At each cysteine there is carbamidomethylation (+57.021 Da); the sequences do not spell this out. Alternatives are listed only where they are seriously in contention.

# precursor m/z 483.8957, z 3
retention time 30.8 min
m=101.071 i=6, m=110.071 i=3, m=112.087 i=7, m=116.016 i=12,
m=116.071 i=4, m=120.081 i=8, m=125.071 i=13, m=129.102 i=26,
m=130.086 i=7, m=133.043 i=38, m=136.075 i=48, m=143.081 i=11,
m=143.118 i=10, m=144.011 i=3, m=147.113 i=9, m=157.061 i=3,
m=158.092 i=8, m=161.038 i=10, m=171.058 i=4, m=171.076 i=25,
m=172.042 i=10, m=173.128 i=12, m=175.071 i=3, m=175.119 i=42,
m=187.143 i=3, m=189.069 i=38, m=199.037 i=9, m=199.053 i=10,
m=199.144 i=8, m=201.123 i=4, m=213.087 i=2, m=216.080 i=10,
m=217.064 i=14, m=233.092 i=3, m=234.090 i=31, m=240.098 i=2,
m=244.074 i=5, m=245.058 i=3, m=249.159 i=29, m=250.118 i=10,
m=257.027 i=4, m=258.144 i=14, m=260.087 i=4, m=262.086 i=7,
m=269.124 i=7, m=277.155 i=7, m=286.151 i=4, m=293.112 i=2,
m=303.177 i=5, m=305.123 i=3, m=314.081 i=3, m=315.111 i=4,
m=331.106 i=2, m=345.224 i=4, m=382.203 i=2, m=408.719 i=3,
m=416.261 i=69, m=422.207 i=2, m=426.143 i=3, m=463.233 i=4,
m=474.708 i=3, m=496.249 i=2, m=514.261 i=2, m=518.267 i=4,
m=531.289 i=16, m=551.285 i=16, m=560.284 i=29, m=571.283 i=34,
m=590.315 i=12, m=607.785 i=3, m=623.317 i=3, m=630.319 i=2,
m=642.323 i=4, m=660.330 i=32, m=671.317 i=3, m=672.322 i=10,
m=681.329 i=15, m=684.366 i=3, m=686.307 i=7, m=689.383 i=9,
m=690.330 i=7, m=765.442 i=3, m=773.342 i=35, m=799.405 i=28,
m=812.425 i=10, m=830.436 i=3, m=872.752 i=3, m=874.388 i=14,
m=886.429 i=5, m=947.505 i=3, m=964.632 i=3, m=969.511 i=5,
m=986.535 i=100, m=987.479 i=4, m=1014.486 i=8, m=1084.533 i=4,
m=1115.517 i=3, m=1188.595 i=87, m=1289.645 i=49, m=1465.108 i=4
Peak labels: y1 +R 175.119, y2 +Q 303.177, y3 +L 416.261, y4 +D 531.289, y5 +E 660.330, y6^2+ +R 408.719, y8 +GL 986.535, y9^2+ +D 551.285, y10 +S 1188.595, y11 +T 1289.645, b2 +CT 262.086, y1-NH3 158.092, y2-NH3 286.151, y4-NH3 514.261, y5-H2O 642.323, y6-NH3 799.405, y8-NH3 969.511, y9-NH3 1084.533, b2-H2O 244.074, b3-H2O 331.106, a1 133.043, a2 234.090, int SDG 260.087, imm Q 101.071, imm R-NH3 112.087
Candidates, best first:
- CTSDGLREDLQR: confident, 99%
Monoisotopic mass: 1448.6678 Da
Cleavages seen: 10 of 11
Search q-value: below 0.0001
Measured neutral mass: 1448.665 Da

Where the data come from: Sample organism: Schistosoma mansoni. Sample conditions: material: esophageal fragment of adult worm; time: adult, 45 days after mouse infection. Protease for the digest: trypsin. Spectra were acquired on Q Exactive HF.